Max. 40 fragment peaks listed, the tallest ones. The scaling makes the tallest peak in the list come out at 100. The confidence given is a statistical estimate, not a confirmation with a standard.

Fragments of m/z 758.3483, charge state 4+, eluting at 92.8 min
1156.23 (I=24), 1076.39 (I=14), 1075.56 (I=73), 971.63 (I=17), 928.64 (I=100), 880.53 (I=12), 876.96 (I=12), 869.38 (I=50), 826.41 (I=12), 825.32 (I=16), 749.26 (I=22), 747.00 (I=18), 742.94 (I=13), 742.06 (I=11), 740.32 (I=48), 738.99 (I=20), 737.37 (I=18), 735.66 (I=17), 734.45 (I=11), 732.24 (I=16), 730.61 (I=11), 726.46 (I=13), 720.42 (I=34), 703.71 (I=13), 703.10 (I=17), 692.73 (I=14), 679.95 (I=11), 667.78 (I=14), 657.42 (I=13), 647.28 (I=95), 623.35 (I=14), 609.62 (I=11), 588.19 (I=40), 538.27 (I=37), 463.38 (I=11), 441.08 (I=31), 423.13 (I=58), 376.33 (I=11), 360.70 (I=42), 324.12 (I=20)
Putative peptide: (tmt)-VYDYYETDEFAIAEYNAPC(cam)SK(tmt) + an aluminium ion in place of three protons (+23.958 Da) (site open) (40%); other (60%)
Neutral mass: 3029.364 Da
Matched peaks:
360.70 y(4)++
376.33 y(1)+
463.38 y(2)+
623.35 y(3)+
703.71 y(10)++
720.42 y(4)+
738.99 y(11)++
876.96 y(13)++
1156.23 b(17)++

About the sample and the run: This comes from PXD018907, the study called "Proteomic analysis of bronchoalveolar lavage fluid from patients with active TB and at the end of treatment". Sample species: Homo sapiens. Sample conditions: material: bronchoalveolar lavage fluid supernatant; mixed groups: active TB pretreatment and end of treatment in one TMT set; extract: albumin and IgG depleted, C18 StageTip fractionated peptides; fraction: fraction 4. Proteins were proteolysed with trypsin. Acquired on Orbitrap Fusion Lumos with CID. Expect fragment mass errors of up to 0.5 m/z.